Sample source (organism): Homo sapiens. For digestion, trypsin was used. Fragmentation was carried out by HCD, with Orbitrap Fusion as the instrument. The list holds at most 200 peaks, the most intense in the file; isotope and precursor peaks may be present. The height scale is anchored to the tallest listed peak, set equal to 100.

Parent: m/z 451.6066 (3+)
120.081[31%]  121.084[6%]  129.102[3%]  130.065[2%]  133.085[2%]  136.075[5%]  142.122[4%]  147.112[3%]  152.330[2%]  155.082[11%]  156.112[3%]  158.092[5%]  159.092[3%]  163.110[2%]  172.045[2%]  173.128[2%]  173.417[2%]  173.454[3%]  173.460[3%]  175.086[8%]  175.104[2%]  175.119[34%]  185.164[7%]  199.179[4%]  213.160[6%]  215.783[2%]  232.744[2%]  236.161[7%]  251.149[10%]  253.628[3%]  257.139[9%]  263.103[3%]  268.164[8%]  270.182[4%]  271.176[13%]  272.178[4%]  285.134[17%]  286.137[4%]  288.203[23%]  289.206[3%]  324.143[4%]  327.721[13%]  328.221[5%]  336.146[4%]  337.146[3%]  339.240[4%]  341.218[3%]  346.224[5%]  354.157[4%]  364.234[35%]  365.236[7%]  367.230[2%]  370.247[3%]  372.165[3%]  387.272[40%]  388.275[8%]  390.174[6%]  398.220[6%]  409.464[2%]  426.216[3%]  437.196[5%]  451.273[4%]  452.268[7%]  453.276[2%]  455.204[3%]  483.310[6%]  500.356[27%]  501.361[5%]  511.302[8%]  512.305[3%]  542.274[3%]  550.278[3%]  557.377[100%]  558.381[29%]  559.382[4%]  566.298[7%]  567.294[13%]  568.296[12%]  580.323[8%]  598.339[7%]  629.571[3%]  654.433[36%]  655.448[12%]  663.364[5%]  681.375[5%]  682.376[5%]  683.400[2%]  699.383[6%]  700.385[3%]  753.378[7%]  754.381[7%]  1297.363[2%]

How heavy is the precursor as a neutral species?
Subtract 1.00728 from the m/z and multiply the result by 3: 1351.798 Da.

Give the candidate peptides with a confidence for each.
{"LLHFSTPGLVLR": "very high"}

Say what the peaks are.
y1 at 175.119; y2 at 288.203; y3 at 387.272; y4 at 500.356; y5 at 557.377; y6 at 654.433; y6(2+) at 327.721; b3 at 364.234; b4 at 511.302; b5 at 598.339; b6 at 699.383; y1-NH3 at 158.092; y2-NH3 at 271.176; y3-NH3 at 370.247; b3-H2O at 346.224; b5-H2O at 580.323; b6-H2O at 681.375; a2 at 199.179; a4 at 483.310; int. PG at 155.082; int. LV-CO at 185.164; int. LV at 213.160; int. LH at 251.149; int. HF-CO at 257.139; int. PGL at 268.164; int. GLV at 270.182; int. HF at 285.134; int. HFS-H2O at 354.157; int. HFS at 372.165; int. LHF at 398.220; immonium F at 120.081; immonium F M+1 at 121.084; y2-NH3 M+1 at 272.178; int. HF M+1 at 286.137; y2 M+1 at 289.206; y6(2+) M+1 at 328.221; b3 M+1 at 365.236; y3 M+1 at 388.275; y4 M+1 at 501.361; b4 M+1 at 512.305; y5 M+1 at 558.381; y5 M+2 at 559.382; b6 M+1 at 700.385

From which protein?
Nucleolar protein 9 (NOP9, Q86U38), residues 493 to 504.

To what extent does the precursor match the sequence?
The calculated value is m/z 451.6065, and the resulting error is +0.3 ppm.

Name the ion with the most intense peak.
Peak at m/z 557.377, assigned y5: the last 5 residues (GLVLR), charge 1+.

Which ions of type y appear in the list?
y1, y2, y3, y4, y5 and y6.